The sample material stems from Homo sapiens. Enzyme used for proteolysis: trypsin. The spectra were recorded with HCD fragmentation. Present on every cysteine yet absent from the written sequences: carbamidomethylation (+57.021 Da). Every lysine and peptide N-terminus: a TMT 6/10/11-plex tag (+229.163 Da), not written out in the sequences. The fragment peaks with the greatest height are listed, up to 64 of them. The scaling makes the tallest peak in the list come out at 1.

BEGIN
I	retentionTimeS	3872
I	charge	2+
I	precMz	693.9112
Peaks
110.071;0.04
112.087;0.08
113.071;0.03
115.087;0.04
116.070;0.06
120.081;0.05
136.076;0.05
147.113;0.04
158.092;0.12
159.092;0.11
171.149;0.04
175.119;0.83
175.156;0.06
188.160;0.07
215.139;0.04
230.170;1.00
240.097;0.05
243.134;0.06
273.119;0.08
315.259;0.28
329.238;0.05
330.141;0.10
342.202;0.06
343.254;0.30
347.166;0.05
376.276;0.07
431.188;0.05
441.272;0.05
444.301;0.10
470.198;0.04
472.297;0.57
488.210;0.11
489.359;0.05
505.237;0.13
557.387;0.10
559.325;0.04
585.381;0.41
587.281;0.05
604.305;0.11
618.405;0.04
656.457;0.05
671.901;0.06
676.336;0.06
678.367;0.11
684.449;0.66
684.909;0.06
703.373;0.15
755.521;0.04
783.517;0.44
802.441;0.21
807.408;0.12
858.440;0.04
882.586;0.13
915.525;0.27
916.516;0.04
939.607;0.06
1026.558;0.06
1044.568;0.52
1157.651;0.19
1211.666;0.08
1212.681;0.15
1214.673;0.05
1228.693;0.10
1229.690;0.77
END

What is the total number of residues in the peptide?
Peptide length = 11 residues.

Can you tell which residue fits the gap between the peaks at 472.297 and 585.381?
The observed gap, 113.084, agrees with the residue mass of leucine or isoleucine (L/I), 113.084.

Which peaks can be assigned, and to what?
230.170 is whole tag; 175.119 is y1; 684.449 is b4; 472.297 is b2; 1044.568 is y10; 783.517 is b5; 585.381 is b3; 343.254 is b1; 315.259 is a1; 915.525 is y9; 802.441 is y8; 703.373 is y7; 882.586 is b6; 505.237 is y5; 158.092 is y1-NH3; 604.305 is y6; 488.210 is y5-NH3; 330.141 is y3-NH3; 444.301 is a2; 557.387 is a3; 112.087 is immonium R-NH3; 273.119 is y2-NH3; 243.134 is int(EI); 342.202 is int(EIV); 1026.558 is y10-H2O; 939.607 is b7; 684.909 is p-H2O^2; 431.188 is y4-NH3; 587.281 is y6-NH3; 441.272 is int(EIVV); 347.166 is y3; 656.457 is a4; 215.139 is int(EI-CO); 755.521 is a5

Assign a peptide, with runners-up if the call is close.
{"IEIVVVGTGDR": 0.99}

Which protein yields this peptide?
NADH dehydrogenase [ubiquinone] 1 alpha subcomplex assembly factor 3 (NDUFAF3, Q9BU61), residues 112 to 122.

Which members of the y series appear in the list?
y1, y3, y5, y6, y7, y8, y9 and y10.